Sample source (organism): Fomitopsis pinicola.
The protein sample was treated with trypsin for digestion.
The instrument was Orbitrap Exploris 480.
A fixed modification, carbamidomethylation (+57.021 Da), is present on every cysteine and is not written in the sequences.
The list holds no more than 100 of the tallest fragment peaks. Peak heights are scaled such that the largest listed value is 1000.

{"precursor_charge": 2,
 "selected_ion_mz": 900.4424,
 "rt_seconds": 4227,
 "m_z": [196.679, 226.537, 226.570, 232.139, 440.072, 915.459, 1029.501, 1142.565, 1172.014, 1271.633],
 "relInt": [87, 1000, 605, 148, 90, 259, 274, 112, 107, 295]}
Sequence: DATQIEINPLGETADGR
How sure: strong, 90%
Chemical formula: C74H122N22O30
Explained intensity: 37%
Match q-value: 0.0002
Observed mass: 1798.870 Da
Residues whose order the peaks leave open: D1-I5, P9-D15, G16-R17
Ion assignments: 232.139 is y2; 915.459 is y9; 1029.501 is y10; 1142.565 is y11; 1271.633 is y12